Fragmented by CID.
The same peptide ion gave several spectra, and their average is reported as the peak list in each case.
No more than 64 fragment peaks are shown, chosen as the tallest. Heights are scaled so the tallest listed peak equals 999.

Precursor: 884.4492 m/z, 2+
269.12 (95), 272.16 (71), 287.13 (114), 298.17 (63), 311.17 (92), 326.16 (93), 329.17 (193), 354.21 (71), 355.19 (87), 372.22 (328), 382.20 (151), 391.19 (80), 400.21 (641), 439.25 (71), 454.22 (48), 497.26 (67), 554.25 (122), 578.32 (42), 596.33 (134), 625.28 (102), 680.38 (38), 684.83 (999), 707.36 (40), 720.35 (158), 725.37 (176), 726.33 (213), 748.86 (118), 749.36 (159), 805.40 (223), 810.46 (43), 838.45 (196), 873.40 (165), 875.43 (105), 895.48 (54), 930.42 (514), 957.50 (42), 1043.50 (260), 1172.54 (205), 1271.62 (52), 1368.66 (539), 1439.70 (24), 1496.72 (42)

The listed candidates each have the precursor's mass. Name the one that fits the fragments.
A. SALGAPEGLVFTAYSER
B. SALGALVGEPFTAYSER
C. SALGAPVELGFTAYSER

SALGAPVELGFTAYSER, listed as C. Matched b and y ions by option: 18 for A, 16 for B and 24 for C.

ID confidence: 0.99
Peaks accounted for: 391.19 y3, 554.25 y4, 625.28 y5, 726.33 y6, 873.40 y7, 930.42 y8, 1043.50 y9, 1172.54 y10, 1271.62 y11, 1368.66 y12, 684.83 y12++, 1439.70 y13, 720.35 y13++, 1496.72 y14, 748.86 y14++, 805.40 y15++, 272.16 b3, 329.17 b4, 400.21 b5, 497.26 b6, 596.33 b7, 725.37 b8, 838.45 b9, 895.48 b10, 287.13 y2-NH3, 311.17 b4-H2O, 382.20 b5-H2O, 578.32 b7-H2O, 707.36 b8-H2O, 372.22 a5, 810.46 a9, 875.43 parent-H2O++, 326.16 PVE internal, 439.25 PVEL internal, 749.36 y14++ isotope